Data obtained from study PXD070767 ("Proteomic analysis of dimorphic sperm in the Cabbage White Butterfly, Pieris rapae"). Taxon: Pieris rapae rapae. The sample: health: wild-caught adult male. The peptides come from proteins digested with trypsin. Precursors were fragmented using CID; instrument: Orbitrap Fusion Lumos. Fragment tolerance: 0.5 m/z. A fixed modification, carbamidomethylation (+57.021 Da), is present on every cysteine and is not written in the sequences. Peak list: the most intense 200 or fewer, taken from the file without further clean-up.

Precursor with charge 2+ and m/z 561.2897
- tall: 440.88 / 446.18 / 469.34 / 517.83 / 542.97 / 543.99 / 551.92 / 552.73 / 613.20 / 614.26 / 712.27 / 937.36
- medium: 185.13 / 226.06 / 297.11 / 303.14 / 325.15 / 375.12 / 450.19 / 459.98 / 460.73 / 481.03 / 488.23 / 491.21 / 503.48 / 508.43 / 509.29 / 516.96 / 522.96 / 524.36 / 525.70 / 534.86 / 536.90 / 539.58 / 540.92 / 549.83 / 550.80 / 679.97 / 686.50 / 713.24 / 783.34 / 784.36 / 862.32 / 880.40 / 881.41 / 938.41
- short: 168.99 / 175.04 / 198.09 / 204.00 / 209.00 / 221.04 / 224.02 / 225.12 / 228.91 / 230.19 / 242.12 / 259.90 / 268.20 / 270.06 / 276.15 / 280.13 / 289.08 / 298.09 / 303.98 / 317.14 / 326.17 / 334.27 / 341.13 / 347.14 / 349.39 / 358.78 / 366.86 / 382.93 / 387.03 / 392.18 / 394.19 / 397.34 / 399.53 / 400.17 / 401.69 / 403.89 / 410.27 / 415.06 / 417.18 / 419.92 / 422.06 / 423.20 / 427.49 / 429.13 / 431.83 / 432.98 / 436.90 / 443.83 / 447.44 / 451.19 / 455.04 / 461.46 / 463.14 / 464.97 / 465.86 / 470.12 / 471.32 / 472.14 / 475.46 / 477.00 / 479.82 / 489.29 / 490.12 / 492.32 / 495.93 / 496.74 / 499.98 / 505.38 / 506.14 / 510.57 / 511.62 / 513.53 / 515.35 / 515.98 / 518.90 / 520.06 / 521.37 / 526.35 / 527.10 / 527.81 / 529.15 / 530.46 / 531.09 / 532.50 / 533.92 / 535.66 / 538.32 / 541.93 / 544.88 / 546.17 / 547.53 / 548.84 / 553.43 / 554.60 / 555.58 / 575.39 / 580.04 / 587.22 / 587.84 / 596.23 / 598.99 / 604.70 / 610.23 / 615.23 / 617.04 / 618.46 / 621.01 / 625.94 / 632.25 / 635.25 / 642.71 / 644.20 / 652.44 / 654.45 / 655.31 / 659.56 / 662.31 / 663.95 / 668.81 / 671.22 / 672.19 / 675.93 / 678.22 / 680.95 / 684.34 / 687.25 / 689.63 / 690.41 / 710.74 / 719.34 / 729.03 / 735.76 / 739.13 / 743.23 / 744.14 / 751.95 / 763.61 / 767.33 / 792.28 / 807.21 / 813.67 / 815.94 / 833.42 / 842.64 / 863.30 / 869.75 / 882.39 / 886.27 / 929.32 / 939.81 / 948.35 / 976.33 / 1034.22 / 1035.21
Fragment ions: y(2) (303.14); y(3) (450.19); y(4) (613.20); y(5) (712.27); y(6) (783.34); y(7) (880.40); y(7) 2+ (440.88); y(8) (937.36); y(8) 2+ (469.34); y(9) 2+ (517.83); b(3) (242.12); b(6) (509.29); b(6)-H2O (491.21); precursor-H2O 2+ (551.92); y(3) isotope (451.19); b(6)-H2O isotope (492.32); y(4) isotope (614.26); y(5) isotope (713.24); y(6) isotope (784.36); y(7) isotope (881.41); y(8) isotope (938.41)
Peptide: SPGPAVYFQR [high, 99%]
Chemical formula: C52H76N14O14; Theoretical neutral mass: 1120.5665 Da; Precursor mass error: -1.5 ppm; Share of listed intensity explained: 44%; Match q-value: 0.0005; Order taken from the database: Q9-R10